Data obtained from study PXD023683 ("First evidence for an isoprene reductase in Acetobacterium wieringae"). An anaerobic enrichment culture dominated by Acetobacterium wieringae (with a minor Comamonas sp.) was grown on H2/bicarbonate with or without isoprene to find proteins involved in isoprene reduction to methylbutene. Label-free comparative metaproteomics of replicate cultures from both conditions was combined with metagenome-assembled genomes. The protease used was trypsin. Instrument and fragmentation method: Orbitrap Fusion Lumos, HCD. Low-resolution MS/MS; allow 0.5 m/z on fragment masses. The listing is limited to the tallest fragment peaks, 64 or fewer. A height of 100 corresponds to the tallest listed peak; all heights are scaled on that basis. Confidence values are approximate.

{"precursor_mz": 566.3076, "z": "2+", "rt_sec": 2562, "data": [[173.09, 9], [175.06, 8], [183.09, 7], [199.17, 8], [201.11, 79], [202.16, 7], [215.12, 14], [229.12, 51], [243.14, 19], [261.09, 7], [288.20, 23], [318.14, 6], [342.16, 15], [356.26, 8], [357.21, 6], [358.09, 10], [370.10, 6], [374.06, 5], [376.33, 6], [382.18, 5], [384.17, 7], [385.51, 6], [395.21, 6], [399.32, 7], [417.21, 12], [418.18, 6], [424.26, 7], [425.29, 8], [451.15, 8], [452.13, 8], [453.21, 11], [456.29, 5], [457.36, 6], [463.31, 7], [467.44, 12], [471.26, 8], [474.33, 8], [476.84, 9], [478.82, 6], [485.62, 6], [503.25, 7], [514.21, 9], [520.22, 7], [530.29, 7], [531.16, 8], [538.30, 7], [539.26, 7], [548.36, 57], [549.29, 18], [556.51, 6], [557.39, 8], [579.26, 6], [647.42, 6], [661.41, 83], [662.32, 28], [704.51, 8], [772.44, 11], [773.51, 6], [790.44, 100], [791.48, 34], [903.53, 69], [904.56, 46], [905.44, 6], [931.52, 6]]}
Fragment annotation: {"175.06": "y1", "288.20": "y2", "417.21": "y3", "548.36": "y4", "661.41": "y5", "790.44": "y6", "903.53": "y7", "229.12": "b2", "342.16": "b3", "471.26": "b4", "399.32": "y3-H2O", "530.29": "y4-H2O", "772.44": "y6-H2O", "453.21": "b4-H2O", "201.11": "a2", "557.39": "p-H2O^2", "549.29": "y4 M+1", "662.32": "y5 M+1", "773.51": "y6-H2O M+1", "791.48": "y6 M+1", "904.56": "y7 M+1"}
Call: DLLELMEIR [confident]
Modified residues: none; Chemical formula: C49H86N12O16S; Theoretical neutral mass: 1130.6005 Da; Explained intensity: 68%; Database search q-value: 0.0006; Observed mass: 1130.601 Da; Stretches of unproven order: D1-L2